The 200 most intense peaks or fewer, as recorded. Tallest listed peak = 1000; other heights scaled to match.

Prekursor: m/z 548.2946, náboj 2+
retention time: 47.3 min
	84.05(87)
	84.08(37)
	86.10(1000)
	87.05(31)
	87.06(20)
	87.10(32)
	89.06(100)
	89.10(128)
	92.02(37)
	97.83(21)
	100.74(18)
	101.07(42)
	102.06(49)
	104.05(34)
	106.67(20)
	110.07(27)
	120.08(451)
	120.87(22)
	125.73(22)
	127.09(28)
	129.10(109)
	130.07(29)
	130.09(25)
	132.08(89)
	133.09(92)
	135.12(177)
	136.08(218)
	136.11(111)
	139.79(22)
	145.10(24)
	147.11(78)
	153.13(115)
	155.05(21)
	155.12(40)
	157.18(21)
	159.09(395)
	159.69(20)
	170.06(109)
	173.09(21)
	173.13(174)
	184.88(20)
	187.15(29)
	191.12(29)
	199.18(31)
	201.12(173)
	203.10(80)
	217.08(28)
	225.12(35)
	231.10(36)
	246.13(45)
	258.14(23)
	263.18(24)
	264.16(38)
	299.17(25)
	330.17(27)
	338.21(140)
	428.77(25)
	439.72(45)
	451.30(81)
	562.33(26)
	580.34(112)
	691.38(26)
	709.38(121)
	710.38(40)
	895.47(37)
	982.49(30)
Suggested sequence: LSWEELGQK(+6.02)
Estimated probability: 99%
Modified residues: a heavy SILAC label on K9
Chemical formula: C43[13C]6H76N12O16
Monoisotopic mass: 1094.5704 Da
Error: +3.9 ppm
Intensity explained: 57%
Cleavages seen: 7 of 8
Protein's organism: Mus musculus
Order taken from the database: G7-Q8
Marked peaks:
- imm(L/I), 86.10
- imm(W), 159.09
- y1-H2O, 135.12
- a2, 173.13
- b2, 201.12
- y3, 338.21
- y6, 709.38
- y1, 153.13
- y5, 580.34
- y1-NH3, 136.11
- imm(E-H2O), 84.05
- y4, 451.30
- imm(E), 102.06
- y7-NH3²⁺, 439.72
- imm(Q), 101.07
- y6 isotope, 710.38
- y2-NH3, 264.16
- y7, 895.47
- imm(L/I) isotope, 87.10
- y8, 982.49
- y6-H2O, 691.38
- y5-H2O, 562.33
- internal-LGQ, 299.17
- y2-H2O, 263.18

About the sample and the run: Derived from Mus musculus. enzyme=trypsin. The spectra were recorded with HCD fragmentation.